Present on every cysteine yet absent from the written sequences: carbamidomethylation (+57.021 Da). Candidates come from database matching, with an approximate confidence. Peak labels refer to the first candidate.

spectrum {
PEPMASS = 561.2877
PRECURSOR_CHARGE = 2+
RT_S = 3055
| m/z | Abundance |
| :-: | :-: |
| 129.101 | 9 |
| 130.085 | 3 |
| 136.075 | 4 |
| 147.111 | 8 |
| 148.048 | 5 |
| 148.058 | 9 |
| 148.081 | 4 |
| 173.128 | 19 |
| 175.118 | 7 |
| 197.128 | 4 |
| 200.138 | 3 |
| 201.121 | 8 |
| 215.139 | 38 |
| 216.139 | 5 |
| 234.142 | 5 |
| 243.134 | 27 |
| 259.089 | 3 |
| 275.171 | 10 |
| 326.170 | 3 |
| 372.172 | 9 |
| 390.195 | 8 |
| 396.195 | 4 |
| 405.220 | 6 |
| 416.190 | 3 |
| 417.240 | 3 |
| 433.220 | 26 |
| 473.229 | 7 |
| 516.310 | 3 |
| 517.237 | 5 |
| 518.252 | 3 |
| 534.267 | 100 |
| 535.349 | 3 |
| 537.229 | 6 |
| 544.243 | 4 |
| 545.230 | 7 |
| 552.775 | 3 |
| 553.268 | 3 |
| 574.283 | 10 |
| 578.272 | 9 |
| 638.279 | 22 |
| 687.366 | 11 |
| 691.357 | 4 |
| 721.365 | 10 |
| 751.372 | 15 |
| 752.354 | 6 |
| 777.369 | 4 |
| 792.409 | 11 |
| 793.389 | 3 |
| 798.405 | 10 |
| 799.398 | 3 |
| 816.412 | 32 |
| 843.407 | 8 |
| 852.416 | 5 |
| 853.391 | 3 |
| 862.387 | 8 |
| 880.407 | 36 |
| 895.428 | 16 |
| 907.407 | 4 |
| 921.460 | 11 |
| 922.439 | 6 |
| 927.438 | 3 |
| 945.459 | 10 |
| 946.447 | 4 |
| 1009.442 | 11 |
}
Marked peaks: y1 (147.111), y2 (275.171), y5 (578.272), y6 (691.357), y7 (792.409), y8 (921.460), b2 (201.121), y1-H2O (129.101), y1-NH3 (130.085), y4-H2O (473.229), a2 (173.128), parent-NH3^2+ (552.775)
Candidate: SLETLSSEQK
ID confidence: strong
Mods: none
Molecular formula: C46H80N12O20
Explained intensity: 16%
Bond coverage: 6 of 9
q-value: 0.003
Protein: WD repeat-containing protein 35 (WDR35, Q9P2L0)
Location: 1093-1102
Precursor neutral mass: 1120.561 Da
Residues whose order the peaks leave open: S1-L2, S6-E8
Probably co-isolated: LEELTM[+15.9949]DGAK/2 at m/z 561.77, with b2 (243.134), b3 (372.172), y4 (390.195), y5 (537.229), y6 (638.279), y8 (880.407), y9 (1009.442)

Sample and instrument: Source organism: Homo sapiens. Recorded for this sample: strain: HEK293T; material: cells; genotype: 3x-FLAG empty vector; treatment: anti-FLAG pull-down; extract: anti-FLAG immunoprecipitation. The digestion used trypsin. The fragmentation method was HCD, and the measurements were made on Orbitrap Fusion.